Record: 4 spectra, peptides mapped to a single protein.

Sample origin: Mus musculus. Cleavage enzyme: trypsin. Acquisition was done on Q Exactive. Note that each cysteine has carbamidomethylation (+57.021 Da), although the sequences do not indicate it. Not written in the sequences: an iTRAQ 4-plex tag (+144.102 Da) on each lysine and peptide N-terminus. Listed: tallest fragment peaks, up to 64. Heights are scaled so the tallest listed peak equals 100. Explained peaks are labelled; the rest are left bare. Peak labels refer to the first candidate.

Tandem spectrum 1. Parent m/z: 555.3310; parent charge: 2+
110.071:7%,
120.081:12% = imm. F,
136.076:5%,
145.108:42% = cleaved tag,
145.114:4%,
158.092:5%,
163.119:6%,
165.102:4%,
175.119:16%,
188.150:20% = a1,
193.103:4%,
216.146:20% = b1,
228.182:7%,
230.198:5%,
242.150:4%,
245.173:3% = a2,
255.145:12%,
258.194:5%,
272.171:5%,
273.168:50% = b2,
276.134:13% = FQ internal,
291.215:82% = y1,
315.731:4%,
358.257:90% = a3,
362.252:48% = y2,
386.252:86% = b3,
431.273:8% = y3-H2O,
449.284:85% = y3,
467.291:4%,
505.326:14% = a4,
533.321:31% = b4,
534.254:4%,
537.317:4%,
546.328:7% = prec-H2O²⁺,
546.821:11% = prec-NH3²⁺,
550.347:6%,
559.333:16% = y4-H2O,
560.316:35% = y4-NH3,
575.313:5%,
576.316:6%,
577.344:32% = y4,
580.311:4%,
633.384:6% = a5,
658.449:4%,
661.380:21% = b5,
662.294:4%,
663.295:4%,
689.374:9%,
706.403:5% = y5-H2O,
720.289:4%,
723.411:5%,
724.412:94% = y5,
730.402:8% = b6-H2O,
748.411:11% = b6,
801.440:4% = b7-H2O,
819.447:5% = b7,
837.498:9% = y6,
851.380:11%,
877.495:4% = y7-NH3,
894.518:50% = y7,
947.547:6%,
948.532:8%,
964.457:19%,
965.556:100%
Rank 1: AGIFQSAK
Assignment confidence: high, 99%

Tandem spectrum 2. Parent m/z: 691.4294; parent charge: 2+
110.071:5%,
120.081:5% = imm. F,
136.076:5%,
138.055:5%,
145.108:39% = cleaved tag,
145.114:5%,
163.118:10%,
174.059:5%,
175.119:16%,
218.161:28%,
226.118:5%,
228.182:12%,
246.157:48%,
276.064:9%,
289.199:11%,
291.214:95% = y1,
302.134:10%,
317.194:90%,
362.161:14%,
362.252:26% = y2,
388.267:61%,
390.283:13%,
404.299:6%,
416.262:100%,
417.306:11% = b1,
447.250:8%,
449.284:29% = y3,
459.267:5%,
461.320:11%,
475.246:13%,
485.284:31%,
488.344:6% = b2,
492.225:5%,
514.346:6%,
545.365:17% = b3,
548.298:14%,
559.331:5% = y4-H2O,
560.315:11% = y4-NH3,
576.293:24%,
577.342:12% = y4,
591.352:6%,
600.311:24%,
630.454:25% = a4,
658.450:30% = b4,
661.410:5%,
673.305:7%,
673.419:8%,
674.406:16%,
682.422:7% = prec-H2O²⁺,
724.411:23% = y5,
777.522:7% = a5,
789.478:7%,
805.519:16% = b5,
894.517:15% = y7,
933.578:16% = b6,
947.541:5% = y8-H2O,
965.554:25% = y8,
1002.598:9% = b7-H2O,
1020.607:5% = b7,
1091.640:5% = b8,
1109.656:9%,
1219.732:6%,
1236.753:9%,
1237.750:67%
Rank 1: KAGIFQSAK
Assignment confidence: high, 99%

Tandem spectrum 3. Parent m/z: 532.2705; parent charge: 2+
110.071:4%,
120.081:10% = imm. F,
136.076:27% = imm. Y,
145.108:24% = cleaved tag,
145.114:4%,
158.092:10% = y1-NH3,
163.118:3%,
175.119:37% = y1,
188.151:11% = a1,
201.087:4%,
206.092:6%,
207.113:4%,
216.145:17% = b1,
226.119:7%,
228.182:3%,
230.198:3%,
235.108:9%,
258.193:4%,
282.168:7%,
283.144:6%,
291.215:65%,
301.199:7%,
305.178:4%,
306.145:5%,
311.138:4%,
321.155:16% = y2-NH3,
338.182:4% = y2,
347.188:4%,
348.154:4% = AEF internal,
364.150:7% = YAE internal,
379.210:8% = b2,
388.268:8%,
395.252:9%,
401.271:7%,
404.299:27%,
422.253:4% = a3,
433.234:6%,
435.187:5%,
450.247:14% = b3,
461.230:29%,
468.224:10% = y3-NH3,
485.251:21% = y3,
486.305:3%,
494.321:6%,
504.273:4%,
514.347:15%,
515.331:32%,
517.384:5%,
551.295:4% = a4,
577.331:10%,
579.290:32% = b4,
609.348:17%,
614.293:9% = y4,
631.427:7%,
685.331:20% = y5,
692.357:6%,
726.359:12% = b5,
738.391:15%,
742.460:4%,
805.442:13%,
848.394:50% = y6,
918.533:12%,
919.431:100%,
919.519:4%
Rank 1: AYAEFYR
Assignment confidence: high, 99%

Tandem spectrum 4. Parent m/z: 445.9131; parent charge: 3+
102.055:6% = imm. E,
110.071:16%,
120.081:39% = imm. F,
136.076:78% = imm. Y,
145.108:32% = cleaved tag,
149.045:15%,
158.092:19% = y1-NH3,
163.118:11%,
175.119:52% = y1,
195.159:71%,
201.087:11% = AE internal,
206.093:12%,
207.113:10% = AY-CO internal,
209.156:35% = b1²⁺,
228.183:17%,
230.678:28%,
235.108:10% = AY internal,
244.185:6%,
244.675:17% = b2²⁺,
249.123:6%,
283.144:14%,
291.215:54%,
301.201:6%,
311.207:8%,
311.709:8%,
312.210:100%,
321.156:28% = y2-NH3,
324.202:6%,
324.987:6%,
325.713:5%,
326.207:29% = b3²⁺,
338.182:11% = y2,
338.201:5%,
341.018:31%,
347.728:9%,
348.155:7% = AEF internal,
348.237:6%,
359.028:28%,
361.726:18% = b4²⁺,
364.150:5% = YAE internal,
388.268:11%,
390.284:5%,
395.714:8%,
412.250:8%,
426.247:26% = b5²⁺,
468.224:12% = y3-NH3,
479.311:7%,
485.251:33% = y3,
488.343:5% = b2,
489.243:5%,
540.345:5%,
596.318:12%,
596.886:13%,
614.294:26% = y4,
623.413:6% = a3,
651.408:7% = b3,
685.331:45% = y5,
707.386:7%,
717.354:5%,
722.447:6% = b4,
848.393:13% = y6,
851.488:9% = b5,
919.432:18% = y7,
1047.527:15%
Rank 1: KAYAEFYR
Assignment confidence: high, 99%

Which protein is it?
Cytochrome c oxidase subunit 6C (Cox6c, Q9CPQ1).

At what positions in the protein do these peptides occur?
KAYAEFYR (48-55), AYAEFYR (49-55), KAGIFQSAK (68-76), AGIFQSAK (69-76).

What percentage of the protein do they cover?
That is 17 of 76 residues, so 22%.